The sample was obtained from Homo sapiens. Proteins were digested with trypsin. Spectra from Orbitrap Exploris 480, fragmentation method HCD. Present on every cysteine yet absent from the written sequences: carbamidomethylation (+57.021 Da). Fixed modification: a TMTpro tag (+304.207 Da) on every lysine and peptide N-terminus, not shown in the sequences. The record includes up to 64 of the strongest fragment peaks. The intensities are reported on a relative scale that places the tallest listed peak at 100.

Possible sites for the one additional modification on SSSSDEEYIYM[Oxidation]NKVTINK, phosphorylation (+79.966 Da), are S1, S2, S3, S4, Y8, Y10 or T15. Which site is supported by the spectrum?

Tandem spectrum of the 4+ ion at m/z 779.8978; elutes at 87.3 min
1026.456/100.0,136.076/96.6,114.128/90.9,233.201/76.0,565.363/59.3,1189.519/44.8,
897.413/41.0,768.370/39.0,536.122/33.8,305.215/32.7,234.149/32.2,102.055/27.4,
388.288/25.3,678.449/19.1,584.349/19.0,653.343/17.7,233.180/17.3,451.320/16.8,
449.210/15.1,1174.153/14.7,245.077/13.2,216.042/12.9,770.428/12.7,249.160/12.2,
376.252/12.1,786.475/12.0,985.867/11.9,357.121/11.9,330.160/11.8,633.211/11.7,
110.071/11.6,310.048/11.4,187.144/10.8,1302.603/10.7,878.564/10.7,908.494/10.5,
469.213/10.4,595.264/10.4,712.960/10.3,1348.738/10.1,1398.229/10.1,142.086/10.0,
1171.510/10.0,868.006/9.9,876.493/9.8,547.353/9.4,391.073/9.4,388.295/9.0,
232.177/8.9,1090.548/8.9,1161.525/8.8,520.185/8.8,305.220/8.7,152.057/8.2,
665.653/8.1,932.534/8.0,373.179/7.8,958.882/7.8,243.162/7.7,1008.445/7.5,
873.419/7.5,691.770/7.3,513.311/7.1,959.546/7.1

Site assignment: Y10 (SSSSDEEYIY[Phospho]M[Oxidation]NKVTINK). Checked against b8 at 1189.519 and b9 at 1302.603: Y10 fits, no fit for Y8. Fits Y10, not T15: y7 2+ at 712.960, y8 2+ at 786.475 and y5 at 878.564. What is seen for b6 at 897.413, b7 at 1026.456 and b8 at 1189.519 fits Y10 and does not fit S4.

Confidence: 99%
Peak labels:
ion	m/z
imm(E)	102.055
imm(Y)	136.076
imm(Y(ph))	216.042
intact tag	305.215
y1	451.320
int. YIY[Phospho]	520.185
y2-H2O	547.353
y2	565.363
b4	653.343
y3	678.449
y7 2+	712.960
b5	768.370
y8 2+	786.475
y5	878.564
b6	897.413
b7-H2O	1008.445
b7	1026.456
a8	1161.525
b8-H2O	1171.510
b8	1189.519
b9	1302.603